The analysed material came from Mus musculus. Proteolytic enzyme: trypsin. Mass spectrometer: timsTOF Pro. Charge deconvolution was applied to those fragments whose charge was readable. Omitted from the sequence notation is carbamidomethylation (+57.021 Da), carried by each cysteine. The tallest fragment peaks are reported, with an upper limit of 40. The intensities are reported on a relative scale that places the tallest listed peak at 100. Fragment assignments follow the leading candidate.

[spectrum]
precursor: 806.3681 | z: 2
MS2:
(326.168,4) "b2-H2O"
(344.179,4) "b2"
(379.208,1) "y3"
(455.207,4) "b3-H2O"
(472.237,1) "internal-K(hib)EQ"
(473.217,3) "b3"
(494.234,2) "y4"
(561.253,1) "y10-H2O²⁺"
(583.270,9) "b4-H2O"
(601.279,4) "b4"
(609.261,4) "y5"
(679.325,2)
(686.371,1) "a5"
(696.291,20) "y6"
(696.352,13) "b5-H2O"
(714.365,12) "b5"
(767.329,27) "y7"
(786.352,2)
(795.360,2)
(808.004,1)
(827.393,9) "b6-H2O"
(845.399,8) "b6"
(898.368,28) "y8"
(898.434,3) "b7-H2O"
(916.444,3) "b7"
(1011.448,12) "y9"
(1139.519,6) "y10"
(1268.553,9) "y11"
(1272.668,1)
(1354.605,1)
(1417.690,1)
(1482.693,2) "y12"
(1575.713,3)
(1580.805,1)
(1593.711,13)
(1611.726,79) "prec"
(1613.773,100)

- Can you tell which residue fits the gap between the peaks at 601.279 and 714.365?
  The separation is 113.086, consistent with leucine or isoleucine (L/I) at residue mass 113.084.

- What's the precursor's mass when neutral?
  1610.722 Da, where the mass equals 2 times (m/z − 1.00728).

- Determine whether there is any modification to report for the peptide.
  Reportable modification: yes; hydroxyisobutyrylation on K2.

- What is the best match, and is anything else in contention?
  1. EK(hib)EQLMASDDFGR (0.90)

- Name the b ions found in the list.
  b2, b3, b4, b5, b6 and b7.

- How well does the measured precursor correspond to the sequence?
  That is an error of -1.9 ppm, since the calculated m/z is 806.3696.

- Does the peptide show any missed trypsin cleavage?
  No, none.

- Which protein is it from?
  Spectrin alpha chain, non-erythrocytic 1 (Sptan1, P16546), residues 273 to 285.